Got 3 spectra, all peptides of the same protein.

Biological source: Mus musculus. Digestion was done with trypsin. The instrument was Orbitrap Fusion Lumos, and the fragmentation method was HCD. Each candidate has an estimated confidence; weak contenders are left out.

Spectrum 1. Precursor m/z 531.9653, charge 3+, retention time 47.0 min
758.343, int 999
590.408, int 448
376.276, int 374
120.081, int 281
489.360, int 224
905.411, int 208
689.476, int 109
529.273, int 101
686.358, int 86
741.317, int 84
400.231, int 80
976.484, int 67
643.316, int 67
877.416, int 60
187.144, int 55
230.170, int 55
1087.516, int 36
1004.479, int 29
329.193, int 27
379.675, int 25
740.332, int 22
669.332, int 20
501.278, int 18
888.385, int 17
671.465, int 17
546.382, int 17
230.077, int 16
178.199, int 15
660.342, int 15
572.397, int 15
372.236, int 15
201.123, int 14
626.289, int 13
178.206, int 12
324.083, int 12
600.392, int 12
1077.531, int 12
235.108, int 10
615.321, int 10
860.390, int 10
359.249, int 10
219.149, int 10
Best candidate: RTAAENDFVTLK[TMT6plex]
Chance of being right: 99%
Identified fragments: {"imm F": 120.08, "VT internal": 201.12, "ND internal": 230.08, "cleaved tag": 230.17, "b3": 329.19, "y1-NH3": 359.25, "a4": 372.24, "y1": 376.28, "b7++": 379.68, "b4": 400.23, "y2": 489.36, "a5": 501.28, "b5": 529.27, "y3-H2O": 572.40, "y3": 590.41, "a6": 615.32, "b6-NH3": 626.29, "b6": 643.32, "y4-H2O": 671.47, "y4": 689.48, "b7-H2O": 740.33, "b7-NH3": 741.32, "b7": 758.34, "a8": 877.42, "b8-NH3": 888.39, "b8": 905.41, "a9": 976.48, "b9": 1004.48, "b10-H2O": 1087.52}

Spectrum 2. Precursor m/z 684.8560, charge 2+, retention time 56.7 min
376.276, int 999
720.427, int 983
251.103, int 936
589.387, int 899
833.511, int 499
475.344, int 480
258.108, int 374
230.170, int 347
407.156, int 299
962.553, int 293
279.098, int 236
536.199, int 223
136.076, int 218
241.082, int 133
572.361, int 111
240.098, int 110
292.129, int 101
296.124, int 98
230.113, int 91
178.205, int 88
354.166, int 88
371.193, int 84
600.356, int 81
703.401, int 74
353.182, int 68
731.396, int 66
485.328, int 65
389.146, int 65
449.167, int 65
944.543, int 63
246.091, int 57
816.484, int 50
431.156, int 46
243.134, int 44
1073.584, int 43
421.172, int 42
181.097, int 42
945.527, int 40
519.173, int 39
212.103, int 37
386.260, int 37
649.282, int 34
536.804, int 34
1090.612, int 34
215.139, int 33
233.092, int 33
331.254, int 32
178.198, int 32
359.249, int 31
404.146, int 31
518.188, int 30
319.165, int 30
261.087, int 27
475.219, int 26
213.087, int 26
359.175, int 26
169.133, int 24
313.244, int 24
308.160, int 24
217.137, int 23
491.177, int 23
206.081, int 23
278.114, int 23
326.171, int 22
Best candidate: DYQELMNVK[TMT6plex]
Chance of being right: 99%
Identified fragments: {"imm Y": 136.08, "EL-CO internal": 215.14, "QE-CO internal": 230.11, "cleaved tag": 230.17, "QE-H2O internal": 240.10, "EL internal": 243.13, "MN internal": 246.09, "a2": 251.10, "QE internal": 258.11, "b2-H2O": 261.09, "b2": 279.10, "YQ internal": 292.13, "QEL-H2O internal": 353.18, "LMN internal": 359.18, "y1-NH3": 359.25, "QEL internal": 371.19, "y1": 376.28, "b3-H2O": 389.15, "b3": 407.16, "YQE internal": 421.17, "y2": 475.34, "b4-H2O": 518.19, "b4-NH3": 519.17, "b4": 536.20, "y7-H2O++": 536.80, "y3-NH3": 572.36, "y3": 589.39, "b5": 649.28, "y4-NH3": 703.40, "y4": 720.43, "y5-NH3": 816.48, "y5": 833.51, "y6-H2O": 944.54, "y6-NH3": 945.53, "y6": 962.55, "y7-NH3": 1073.58, "y7": 1090.61}

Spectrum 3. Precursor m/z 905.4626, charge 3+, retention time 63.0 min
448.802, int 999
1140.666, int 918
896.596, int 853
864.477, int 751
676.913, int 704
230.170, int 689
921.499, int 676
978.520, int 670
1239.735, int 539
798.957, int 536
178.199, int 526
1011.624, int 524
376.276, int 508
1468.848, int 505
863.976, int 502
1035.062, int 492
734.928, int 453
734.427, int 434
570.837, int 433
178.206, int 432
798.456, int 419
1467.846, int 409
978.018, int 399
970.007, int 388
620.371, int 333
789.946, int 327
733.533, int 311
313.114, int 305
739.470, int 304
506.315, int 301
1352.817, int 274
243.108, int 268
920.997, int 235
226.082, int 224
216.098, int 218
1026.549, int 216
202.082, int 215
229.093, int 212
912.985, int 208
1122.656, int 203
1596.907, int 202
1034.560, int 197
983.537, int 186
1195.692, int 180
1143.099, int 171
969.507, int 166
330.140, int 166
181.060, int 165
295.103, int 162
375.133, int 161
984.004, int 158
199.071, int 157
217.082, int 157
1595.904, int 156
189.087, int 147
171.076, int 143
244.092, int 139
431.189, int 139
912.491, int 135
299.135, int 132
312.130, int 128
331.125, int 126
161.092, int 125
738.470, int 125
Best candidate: TSQNSELNNMQDLVEDYK[TMT6plex]K[TMT6plex]
Chance of being right: 99%
Identified fragments: {"a2": 161.09, "b2-H2O": 171.08, "b2": 189.09, "SE-H2O internal": 199.07, "NS internal": 202.08, "SQ internal": 216.10, "SE internal": 217.08, "NN internal": 229.09, "cleaved tag": 230.17, "QN internal": 243.11, "QD internal": 244.09, "b3-H2O": 299.14, "SQN-H2O internal": 312.13, "NSE-H2O internal": 313.11, "SQN internal": 330.14, "NSE internal": 331.13, "MQD internal": 375.13, "y1": 376.28, "b4": 431.19, "y3++": 448.80, "y4++": 506.32, "y5++": 570.84, "y6++": 620.37, "y7++": 676.91, "y2": 733.53, "y8++": 734.43, "y8++ isotope": 734.93, "y9-NH3++": 789.95, "y9++": 798.46, "y9++ isotope": 798.96, "y10++": 863.98, "y10++ isotope": 864.48, "y3": 896.60, "y11-NH3++": 912.49, "y11-NH3++ isotope": 912.99, "y11++": 921.00, "y12-NH3++": 969.51, "y12++": 978.02, "y12++ isotope": 978.52, "y4": 1011.62, "y13++": 1034.56, "y5-H2O": 1122.66, "y5": 1140.67, "y6": 1239.74, "y7": 1352.82, "y8": 1467.85, "y8 isotope": 1468.85, "y9": 1595.90, "y9 isotope": 1596.91}

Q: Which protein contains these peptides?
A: Keratin, type II cytoskeletal 2 epidermal (KRT2, P35908, Homo sapiens).

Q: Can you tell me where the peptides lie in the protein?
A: TSQNSELNNMQDLVEDYKK (248-266), RTAAENDFVTLK (275-286), DYQELMNVK (462-470).

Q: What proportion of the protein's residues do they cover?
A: Coverage = 40/639 residues = 6%.